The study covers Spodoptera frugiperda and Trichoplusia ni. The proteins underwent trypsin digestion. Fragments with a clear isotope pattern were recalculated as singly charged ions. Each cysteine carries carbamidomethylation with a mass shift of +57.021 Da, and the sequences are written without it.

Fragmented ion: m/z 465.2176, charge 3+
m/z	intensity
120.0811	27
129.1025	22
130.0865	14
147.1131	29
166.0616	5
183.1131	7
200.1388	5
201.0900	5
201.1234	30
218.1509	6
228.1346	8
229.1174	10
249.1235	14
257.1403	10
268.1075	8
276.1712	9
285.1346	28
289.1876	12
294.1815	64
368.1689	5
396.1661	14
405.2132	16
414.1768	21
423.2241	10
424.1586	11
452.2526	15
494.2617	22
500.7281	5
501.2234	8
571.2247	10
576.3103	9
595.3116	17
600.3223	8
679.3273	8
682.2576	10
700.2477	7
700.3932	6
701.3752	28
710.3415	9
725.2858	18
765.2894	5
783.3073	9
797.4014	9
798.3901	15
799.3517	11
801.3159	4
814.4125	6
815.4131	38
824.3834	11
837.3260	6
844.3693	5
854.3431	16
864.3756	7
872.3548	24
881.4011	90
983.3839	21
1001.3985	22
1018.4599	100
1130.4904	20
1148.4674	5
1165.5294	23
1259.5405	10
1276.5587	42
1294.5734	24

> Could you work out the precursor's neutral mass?
Result 1392.631 Da; calc: (m/z − 1.00728) × 3.

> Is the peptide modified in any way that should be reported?
Nope.

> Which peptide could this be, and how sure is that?
VEFHGNDTAEFK - high, 99%

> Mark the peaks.
| m/z | ion |
|---|---|
| 120.0811 | F immonium |
| 129.1025 | y1-H2O |
| 130.0865 | y1-NH3 |
| 147.1131 | y1 |
| 201.1234 | a2 |
| 229.1174 | b2 |
| 257.1403 | int. FH-CO |
| 276.1712 | y2-H2O |
| 285.1346 | int. FH |
| 294.1815 | y2 |
| 396.1661 | int. EFH-H2O |
| 405.2132 | y3-H2O |
| 414.1768 | int. EFH |
| 423.2241 | y3 |
| 424.1586 | int. HGND |
| 494.2617 | y4 |
| 500.7281 | y9-H2O^2 |
| 501.2234 | y9-NH3^2 |
| 595.3116 | y5 |
| 710.3415 | y6 |
| 824.3834 | y7 |
| 864.3756 | y8-NH3 |
| 881.4011 | y8 |
| 1018.4599 | y9 |
| 1165.5294 | y10 |
| 1276.5587 | y11-H2O |
| 1294.5734 | y11 |

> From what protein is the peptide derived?
WW domain-binding protein 2 (LOC113496872, A0A7E5VUV8, Trichoplusia ni), residues 29 to 40.

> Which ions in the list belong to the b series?
b2.